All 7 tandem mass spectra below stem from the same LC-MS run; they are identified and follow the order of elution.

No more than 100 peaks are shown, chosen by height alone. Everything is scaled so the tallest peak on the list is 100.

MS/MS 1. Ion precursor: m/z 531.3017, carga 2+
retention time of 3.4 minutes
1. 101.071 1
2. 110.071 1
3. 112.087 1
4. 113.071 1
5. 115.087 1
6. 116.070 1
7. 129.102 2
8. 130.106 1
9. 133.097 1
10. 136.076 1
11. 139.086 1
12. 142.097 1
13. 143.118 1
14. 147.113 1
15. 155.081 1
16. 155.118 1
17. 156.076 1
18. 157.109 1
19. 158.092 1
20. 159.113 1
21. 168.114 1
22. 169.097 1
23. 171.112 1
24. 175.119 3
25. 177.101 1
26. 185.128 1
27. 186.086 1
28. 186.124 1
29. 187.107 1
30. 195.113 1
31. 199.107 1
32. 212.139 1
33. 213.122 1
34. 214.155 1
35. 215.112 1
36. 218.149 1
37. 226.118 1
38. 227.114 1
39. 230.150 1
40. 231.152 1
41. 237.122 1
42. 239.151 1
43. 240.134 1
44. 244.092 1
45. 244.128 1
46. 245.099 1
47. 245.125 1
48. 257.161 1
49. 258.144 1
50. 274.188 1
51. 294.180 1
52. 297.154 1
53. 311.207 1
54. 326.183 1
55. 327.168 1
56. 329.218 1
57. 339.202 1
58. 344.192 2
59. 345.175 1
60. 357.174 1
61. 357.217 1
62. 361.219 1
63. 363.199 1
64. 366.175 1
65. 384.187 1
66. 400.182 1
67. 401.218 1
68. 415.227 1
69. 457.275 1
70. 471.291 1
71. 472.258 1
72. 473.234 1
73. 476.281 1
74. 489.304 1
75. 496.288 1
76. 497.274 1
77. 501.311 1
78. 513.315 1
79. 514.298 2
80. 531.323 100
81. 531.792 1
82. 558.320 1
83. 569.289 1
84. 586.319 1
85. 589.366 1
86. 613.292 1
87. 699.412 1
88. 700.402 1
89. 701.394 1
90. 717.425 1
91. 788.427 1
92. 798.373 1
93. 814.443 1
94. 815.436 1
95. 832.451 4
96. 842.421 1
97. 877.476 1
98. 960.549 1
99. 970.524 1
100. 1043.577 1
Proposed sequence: TKDQILTSR
Match probability: 0.99
Peak assignments:
- Imm-Q, 101.071
- Imm-R-NH3, 112.087
- y1-H2O, 157.109
- y1-NH3, 158.092
- y1, 175.119
- b2-H2O, 212.139
- b2-NH3, 213.122
- b2, 230.150
- b2 iso1, 231.152
- b4++, 237.122
- DQ internal, 244.092
- KD internal, 244.128
- y2-NH3, 245.125
- b3-H2O, 327.168
- b3, 345.175
- DQI internal, 357.174
- y3, 363.199
- y8-NH3++, 472.258
- b4, 473.234
- y4, 476.281
- a5, 558.320
- b5-NH3, 569.289
- b5, 586.319
- y5, 589.366
- y6-NH3, 700.402
- y6, 717.425
- y7-H2O, 814.443
- y7, 832.451
- y8, 960.549

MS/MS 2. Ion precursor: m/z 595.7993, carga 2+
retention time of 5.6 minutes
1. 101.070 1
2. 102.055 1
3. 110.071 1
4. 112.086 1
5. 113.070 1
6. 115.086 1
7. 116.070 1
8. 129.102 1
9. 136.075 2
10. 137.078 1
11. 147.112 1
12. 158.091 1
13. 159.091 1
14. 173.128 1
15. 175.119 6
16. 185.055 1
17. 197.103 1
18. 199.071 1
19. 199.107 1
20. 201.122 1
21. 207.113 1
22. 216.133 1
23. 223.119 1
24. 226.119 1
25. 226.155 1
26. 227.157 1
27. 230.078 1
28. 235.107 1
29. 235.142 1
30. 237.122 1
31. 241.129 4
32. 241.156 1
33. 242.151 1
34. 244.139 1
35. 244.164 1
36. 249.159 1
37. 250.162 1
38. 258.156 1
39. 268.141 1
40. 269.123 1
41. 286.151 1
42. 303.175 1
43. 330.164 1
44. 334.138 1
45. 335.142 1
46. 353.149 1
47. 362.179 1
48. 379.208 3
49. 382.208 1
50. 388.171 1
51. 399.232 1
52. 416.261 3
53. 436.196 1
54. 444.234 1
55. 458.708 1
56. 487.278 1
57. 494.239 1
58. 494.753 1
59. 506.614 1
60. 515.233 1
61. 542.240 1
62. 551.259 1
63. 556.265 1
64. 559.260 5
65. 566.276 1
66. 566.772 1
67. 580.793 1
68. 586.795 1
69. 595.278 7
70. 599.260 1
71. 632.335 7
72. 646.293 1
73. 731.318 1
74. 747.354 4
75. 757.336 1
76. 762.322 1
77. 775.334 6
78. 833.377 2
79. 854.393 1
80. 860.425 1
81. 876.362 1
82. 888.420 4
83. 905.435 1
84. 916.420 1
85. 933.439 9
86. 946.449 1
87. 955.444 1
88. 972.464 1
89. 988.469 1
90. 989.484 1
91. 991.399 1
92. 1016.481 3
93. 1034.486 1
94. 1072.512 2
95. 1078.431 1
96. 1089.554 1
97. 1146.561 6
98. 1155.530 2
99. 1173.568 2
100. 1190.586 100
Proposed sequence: TRWDSELQR
Match probability: 0.99
Peak assignments:
- Imm-Q, 101.070
- Imm-E, 102.055
- Imm-R-NH3, 112.086
- y1-NH3, 158.091
- Imm-W, 159.091
- y1, 175.119
- b2-NH3, 241.129
- b2, 258.156
- y2-NH3, 286.151
- y2, 303.175
- SEL internal, 330.164
- b6++, 388.171
- y3-NH3, 399.232
- y3, 416.261
- b7-NH3++, 436.196
- b3, 444.234
- y7-NH3++, 458.708
- b4-NH3, 542.240
- b4, 559.260
- parent-H2O++, 586.795
- y5, 632.335
- b5, 646.293
- y6, 747.354
- b6-H2O, 757.336
- b6, 775.334
- a7, 860.425
- b7, 888.420
- y7-NH3, 916.420
- y7, 933.439
- b8, 1016.481
- y8-NH3, 1072.512
- y8, 1089.554
- parent, 1190.586

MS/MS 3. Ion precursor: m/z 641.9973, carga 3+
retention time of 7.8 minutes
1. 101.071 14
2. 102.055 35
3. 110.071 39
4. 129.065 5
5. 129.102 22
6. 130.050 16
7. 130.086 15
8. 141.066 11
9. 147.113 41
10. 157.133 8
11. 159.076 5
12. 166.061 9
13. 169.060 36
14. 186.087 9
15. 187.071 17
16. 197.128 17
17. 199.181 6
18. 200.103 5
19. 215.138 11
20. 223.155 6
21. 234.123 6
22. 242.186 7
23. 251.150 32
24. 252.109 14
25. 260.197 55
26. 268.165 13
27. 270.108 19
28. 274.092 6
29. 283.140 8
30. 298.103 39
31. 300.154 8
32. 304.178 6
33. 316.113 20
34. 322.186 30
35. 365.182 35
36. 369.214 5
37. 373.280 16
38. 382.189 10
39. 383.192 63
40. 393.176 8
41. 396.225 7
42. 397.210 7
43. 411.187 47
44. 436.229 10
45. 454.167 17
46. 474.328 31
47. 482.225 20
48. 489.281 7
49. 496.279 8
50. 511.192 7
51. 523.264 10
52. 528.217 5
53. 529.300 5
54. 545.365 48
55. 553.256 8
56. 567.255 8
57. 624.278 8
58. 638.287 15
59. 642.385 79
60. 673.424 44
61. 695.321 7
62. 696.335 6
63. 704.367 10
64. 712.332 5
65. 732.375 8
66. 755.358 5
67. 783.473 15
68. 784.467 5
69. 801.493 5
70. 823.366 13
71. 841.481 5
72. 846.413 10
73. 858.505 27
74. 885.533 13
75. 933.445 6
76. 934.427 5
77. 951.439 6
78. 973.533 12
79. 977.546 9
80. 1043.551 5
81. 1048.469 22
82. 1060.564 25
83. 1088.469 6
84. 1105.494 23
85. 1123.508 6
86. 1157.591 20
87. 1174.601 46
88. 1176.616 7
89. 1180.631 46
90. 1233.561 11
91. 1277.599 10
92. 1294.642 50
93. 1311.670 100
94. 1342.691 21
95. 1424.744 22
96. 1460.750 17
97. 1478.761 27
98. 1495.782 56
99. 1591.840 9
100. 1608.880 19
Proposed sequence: EGEIAIHNSDGQQATILK
Match probability: 0.99
Peak assignments:
- Imm-Q, 101.071
- a1, 102.055
- Imm-H, 110.071
- y1-H2O, 129.102
- y1-NH3, 130.086
- y1, 147.113
- a2, 159.076
- b2-H2O, 169.060
- GQ internal, 186.087
- b2, 187.071
- TI-H2O internal, 197.128
- QA internal, 200.103
- TI internal, 215.138
- IH-CO internal, 223.155
- y2-H2O, 242.186
- IH internal, 251.150
- HN internal, 252.109
- y2, 260.197
- b3-H2O, 298.103
- GEI internal, 300.154
- b3, 316.113
- AIH internal, 322.186
- y3, 373.280
- b4-H2O, 411.187
- AIHN internal, 436.229
- HNSD internal, 454.167
- y4, 474.328
- b5-H2O, 482.225
- y5, 545.365
- y6, 673.424
- y13-NH3++, 704.367
- b7-H2O, 732.375
- y7-H2O, 783.473
- y8-NH3, 841.481
- b8-H2O, 846.413
- y8, 858.505
- b9-H2O, 933.445
- b9-NH3, 934.427
- y9, 973.533
- b10-H2O, 1048.469
- y10, 1060.564
- b11-H2O, 1105.494
- b11, 1123.508
- y11-NH3, 1157.591
- y11, 1174.601
- b12-H2O, 1233.561
- y12-NH3, 1294.642
- y12, 1311.670
- y13, 1424.744
- y14-NH3, 1478.761
- y14, 1495.782
- y15-NH3, 1591.840
- y15, 1608.880

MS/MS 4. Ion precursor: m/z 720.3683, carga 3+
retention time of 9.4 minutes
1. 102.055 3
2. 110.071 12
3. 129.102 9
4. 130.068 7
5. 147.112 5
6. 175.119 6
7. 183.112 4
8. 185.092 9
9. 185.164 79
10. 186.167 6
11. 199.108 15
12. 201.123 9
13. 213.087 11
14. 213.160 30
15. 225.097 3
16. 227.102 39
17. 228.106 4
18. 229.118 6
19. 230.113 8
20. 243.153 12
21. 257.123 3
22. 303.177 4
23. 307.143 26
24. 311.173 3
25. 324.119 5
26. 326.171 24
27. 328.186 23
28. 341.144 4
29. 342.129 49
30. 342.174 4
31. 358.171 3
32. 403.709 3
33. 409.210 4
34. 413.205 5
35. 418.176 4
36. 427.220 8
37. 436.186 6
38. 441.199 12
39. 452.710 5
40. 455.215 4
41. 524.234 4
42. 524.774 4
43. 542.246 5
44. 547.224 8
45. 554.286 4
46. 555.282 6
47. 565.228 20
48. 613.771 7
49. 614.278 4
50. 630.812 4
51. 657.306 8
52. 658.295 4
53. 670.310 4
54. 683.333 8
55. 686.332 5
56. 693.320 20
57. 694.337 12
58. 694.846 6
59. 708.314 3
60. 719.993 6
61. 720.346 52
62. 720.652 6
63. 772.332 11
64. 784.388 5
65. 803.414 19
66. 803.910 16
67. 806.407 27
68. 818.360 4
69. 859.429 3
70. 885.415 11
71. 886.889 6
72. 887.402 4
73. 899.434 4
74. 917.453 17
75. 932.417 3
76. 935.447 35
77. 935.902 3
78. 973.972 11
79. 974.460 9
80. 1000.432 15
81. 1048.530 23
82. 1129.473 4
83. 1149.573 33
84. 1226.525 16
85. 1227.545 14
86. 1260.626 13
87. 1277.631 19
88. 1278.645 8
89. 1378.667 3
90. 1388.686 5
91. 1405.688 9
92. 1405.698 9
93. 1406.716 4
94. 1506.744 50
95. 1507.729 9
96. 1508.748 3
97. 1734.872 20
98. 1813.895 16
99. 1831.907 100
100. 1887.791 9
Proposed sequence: VLDPEVTQQTIELKEEC(cam)K
Match probability: 0.99
Peak assignments:
- Imm-E, 102.055
- y1-H2O, 129.102
- y1, 147.112
- VT-H2O internal, 183.112
- DP-CO internal, 185.092
- a2, 185.164
- a2 iso1, 186.167
- PE-CO internal, 199.108
- VT internal, 201.123
- DP internal, 213.087
- b2, 213.160
- PE internal, 227.102
- PE internal iso1, 228.106
- LD internal, 229.118
- TQ internal, 230.113
- QQ internal, 257.123
- y2, 307.143
- DPE-H2O internal, 324.119
- LDP internal, 326.171
- b3, 328.186
- DPE internal, 342.129
- TQQ internal, 358.171
- y6++, 403.709
- y3-H2O, 418.176
- PEVT internal, 427.220
- y3, 436.186
- DPEV internal, 441.199
- LDPE internal, 455.215
- y8++, 524.774
- y4-H2O, 547.224
- b5, 554.286
- y4, 565.228
- y10-NH3++, 630.812
- PEVTQQ internal, 683.333
- y5, 693.320
- y13++, 803.414
- y13++ iso1, 803.910
- y6, 806.407
- y14-NH3++, 859.429
- y7, 935.447
- y16++, 973.972
- y8, 1048.530
- y9, 1149.573
- y10-NH3, 1260.626
- y10, 1277.631
- y10 iso1, 1278.645
- y11-NH3, 1388.686
- y11, 1405.698
- y12, 1506.744
- y14, 1734.872
- y15-H2O, 1813.895
- y15, 1831.907

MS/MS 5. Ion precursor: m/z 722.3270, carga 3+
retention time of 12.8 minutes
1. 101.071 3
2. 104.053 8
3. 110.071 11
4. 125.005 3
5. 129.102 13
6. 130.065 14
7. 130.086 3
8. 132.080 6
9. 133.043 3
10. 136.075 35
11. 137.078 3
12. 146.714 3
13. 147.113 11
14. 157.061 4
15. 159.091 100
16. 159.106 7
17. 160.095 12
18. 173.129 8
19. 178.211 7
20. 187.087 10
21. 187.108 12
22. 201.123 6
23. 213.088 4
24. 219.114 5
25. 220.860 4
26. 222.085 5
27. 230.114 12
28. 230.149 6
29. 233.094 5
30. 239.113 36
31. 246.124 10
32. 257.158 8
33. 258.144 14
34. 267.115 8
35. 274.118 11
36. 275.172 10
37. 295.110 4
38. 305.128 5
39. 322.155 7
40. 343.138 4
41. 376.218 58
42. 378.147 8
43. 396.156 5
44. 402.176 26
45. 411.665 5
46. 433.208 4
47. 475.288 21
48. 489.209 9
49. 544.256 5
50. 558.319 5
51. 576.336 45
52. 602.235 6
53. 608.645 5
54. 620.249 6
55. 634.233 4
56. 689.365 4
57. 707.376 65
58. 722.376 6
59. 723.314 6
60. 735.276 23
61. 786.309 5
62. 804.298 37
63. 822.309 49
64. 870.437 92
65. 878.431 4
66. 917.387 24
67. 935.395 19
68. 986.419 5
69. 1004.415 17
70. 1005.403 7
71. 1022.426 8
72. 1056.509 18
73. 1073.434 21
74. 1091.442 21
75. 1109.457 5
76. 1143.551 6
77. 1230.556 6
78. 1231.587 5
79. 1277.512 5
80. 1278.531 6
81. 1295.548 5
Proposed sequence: THYSMDSLSSWYMTVTQK
Match probability: 0.99
Peak assignments:
- Imm-Q, 101.071
- Imm-M, 104.053
- Imm-H, 110.071
- y1-H2O, 129.102
- y1-NH3, 130.086
- Imm-Y, 136.075
- Imm-Y iso1, 137.078
- y1, 147.113
- Imm-W, 159.091
- Imm-W iso1, 160.095
- SL-CO internal, 173.129
- SL internal, 201.123
- TQ internal, 230.114
- MT internal, 233.094
- b2, 239.113
- SW-CO internal, 246.124
- y2-NH3, 258.144
- YM-CO internal, 267.115
- SW internal, 274.118
- y2, 275.172
- YM internal, 295.110
- y3, 376.218
- YMT-H2O internal, 378.147
- YMT internal, 396.156
- b3, 402.176
- MTVT internal, 433.208
- y4, 475.288
- b4, 489.209
- y5-H2O, 558.319
- y5, 576.336
- b5-H2O, 602.235
- b5, 620.249
- y6-H2O, 689.365
- y6, 707.376
- b6, 735.276
- b7-H2O, 804.298
- b7, 822.309
- y7, 870.437
- b8-H2O, 917.387
- b8, 935.395
- b9-H2O, 1004.415
- b9, 1022.426
- y8, 1056.509
- b10-H2O, 1091.442
- b10, 1109.457
- y9, 1143.551
- b11, 1295.548

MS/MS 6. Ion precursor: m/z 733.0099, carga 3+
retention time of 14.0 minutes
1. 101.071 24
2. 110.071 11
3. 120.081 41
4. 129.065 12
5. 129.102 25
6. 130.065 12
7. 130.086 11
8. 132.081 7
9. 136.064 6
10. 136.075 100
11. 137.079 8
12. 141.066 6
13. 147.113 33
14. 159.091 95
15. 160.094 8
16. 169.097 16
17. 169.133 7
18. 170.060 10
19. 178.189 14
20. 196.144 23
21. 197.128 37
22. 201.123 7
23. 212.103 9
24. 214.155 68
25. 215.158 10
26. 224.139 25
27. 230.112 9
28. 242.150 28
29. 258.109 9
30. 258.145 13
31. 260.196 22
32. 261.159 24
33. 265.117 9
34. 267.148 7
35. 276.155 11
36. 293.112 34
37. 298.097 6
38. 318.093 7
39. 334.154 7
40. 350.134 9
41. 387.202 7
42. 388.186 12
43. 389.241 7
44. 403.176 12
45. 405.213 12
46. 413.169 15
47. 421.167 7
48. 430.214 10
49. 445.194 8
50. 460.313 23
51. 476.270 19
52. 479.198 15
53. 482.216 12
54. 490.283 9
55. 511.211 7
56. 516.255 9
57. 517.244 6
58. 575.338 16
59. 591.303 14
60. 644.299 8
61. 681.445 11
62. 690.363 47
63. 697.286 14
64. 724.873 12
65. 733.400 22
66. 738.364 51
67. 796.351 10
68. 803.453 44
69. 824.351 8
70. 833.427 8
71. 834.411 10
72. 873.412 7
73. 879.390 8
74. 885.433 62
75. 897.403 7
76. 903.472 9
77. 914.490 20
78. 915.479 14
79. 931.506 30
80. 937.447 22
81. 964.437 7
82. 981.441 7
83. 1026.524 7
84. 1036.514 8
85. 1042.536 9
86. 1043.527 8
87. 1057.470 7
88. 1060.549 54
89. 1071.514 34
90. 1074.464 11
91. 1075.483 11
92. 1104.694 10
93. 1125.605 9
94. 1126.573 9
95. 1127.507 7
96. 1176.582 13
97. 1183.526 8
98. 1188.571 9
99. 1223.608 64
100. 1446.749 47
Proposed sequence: WNVHC(cam)VTTQWFFDSIEK
Match probability: 0.99
Peak assignments:
- Imm-Q, 101.071
- Imm-H, 110.071
- Imm-F, 120.081
- y1-H2O, 129.102
- y1-NH3, 130.086
- y1, 147.113
- Imm-W, 159.091
- Imm-W iso1, 160.094
- y2-H2O, 258.145
- y2, 276.155
- FDS internal, 350.134
- y3, 389.241
- DSIE internal, 445.194
- y4, 476.270
- NVHC(cam) internal, 511.211
- y5, 591.303
- b5, 697.286
- y6, 738.364
- b6, 796.351
- b7-H2O, 879.390
- y7, 885.433
- b7, 897.403
- y8, 1071.514

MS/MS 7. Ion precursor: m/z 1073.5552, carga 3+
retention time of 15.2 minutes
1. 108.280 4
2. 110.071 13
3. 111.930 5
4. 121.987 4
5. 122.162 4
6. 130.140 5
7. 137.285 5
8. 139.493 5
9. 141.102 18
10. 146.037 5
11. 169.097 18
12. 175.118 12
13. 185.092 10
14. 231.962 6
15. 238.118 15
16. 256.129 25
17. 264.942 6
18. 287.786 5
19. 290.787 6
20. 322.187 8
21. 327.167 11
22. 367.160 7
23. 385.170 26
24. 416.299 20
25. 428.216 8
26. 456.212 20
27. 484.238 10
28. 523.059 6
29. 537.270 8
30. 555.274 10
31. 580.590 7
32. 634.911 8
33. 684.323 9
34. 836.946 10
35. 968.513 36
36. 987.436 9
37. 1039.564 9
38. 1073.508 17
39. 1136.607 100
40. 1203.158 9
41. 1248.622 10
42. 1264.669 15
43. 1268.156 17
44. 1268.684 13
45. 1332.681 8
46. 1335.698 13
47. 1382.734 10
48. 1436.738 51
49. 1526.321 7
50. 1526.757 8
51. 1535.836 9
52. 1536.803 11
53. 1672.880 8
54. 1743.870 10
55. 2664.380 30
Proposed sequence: APSAEVEMTAYVILAHVTAQPAPNPEDLKR
Match probability: 0.99
Peak assignments:
- Imm-H, 110.071
- a2, 141.102
- b2, 169.097
- y1, 175.118
- PS internal, 185.092
- b3-H2O, 238.118
- b3, 256.129
- LAH internal, 322.187
- b4, 327.167
- PSAE internal, 385.170
- y3, 416.299
- a5, 428.216
- b5, 456.212
- PSAEV internal, 484.238
- b6-H2O, 537.270
- b6, 555.274
- b7, 684.323
- y15++, 836.946
- y8, 968.513
- b10, 987.436
- y9, 1039.564
- y10, 1136.607
- y11, 1264.669
- y23++, 1268.156
- y24++, 1332.681
- y12, 1335.698
- y13, 1436.738
- y14, 1535.836
- y15, 1672.880
- y24, 2664.380

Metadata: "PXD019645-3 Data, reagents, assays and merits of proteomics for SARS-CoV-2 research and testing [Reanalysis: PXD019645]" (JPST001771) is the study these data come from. Conditions of this sample: material: cells. Protease: trypsin. Which instrument? Orbitrap Fusion Lumos.